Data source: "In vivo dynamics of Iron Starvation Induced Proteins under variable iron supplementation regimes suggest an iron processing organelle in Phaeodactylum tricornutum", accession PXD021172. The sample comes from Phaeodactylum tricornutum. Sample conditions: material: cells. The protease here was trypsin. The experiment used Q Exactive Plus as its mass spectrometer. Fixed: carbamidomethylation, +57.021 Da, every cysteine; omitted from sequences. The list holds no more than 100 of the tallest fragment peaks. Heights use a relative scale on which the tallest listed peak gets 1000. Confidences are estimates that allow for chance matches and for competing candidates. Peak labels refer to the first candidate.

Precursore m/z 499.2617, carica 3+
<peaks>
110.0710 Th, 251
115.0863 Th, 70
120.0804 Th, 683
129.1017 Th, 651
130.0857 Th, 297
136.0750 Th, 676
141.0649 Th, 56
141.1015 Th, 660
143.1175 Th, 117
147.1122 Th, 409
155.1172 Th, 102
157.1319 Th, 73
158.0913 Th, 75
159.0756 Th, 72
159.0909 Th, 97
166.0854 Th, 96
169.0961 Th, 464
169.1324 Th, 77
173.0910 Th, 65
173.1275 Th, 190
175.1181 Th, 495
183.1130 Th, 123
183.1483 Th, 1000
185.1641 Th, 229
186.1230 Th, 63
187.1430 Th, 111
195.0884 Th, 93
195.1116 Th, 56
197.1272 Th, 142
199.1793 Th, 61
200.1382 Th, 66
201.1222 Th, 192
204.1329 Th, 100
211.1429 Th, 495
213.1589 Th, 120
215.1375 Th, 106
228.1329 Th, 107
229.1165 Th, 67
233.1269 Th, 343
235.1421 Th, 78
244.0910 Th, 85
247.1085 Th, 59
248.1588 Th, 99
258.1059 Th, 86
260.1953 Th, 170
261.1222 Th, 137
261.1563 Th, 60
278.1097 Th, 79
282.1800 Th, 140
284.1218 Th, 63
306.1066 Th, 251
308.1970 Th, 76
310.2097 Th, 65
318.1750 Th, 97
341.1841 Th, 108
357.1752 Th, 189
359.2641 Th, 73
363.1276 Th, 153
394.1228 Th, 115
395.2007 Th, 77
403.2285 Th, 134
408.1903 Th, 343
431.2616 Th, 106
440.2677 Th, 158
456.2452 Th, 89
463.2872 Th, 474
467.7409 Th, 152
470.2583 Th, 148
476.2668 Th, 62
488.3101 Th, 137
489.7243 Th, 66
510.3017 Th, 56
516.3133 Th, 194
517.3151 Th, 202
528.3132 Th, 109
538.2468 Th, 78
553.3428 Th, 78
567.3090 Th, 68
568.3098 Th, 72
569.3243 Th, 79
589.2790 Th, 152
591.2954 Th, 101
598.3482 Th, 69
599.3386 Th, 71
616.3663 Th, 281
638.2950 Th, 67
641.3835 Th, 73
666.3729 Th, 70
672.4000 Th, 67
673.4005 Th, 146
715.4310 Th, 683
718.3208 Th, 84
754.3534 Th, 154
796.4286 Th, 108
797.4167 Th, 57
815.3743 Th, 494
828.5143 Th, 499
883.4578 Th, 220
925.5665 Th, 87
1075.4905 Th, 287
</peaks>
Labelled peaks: 175.1181 (y1), 395.2007 (y3), 589.2790 (y5), 718.3208 (y6), 815.3743 (y7), 408.1903 (y7++), 489.7243 (y8++), 1075.4905 (y9), 538.2468 (y9++), 211.1429 (b2), 308.1970 (b3), 158.0913 (y1-NH3), 183.1483 (a2), 284.1218 (PEG internal), 568.3098 (PPIPY internal), 110.0710 (Imm-H), 136.0750 (Imm-Y)
Candidate: LPPIPYPEGHYGR - very high
Mods: none | Chemical formula: C71H102N18O18 | Calculated mass: 1494.7619 Da | Backbone bonds with an ion: 9 of 12 | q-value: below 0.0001 | Protein match: Uncharacterized protein (PTTT1_LOCUS42258, A0A8J9X5Q3) | Residues: 149-161 | Species: Phaeodactylum tricornutum | Precursor neutral mass: 1494.763 Da | Residues whose order the peaks leave open: L1-P2, G9-H10, Y11-G12